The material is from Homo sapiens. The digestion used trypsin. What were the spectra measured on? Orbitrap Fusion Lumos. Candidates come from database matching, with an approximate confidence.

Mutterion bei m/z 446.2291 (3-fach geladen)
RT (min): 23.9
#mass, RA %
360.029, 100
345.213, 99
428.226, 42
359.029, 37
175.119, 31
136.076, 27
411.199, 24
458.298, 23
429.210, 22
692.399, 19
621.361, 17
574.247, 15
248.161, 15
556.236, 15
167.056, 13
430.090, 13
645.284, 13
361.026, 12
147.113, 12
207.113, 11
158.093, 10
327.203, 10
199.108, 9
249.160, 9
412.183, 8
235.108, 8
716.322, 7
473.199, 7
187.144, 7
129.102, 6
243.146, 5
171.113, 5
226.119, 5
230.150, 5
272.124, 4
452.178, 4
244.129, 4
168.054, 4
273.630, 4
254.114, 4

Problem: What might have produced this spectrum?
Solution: NKDDTAAYLPTK (secure)

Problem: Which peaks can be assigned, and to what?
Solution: y1-H2O = 129.102, imm(Y) = 136.076, y1 = 147.113, internal PT-CO = 171.113, internal PT = 199.108, internal AY-CO = 207.113, b2-NH3 = 226.119, y2-H2O = 230.150, internal AY = 235.108, b2 = 243.146, internal KD = 244.129, y2 = 248.161, y3-H2O = 327.203, y3 = 345.213, y4 = 458.298, b4 = 473.199, b5-H2O = 556.236, b5 = 574.247, y5 = 621.361, b6 = 645.284, y6 = 692.399, b7 = 716.322

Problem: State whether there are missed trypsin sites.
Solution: The number of missed sites is 1: after K2.

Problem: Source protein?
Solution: HEAT repeat-containing protein 5B (HEATR5B, Q9P2D3), residues 101 to 112.

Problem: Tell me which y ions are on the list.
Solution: y1, y2, y3, y4, y5 and y6.

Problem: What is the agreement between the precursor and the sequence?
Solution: Error in ppm: -1.2 (calculated m/z 446.2296).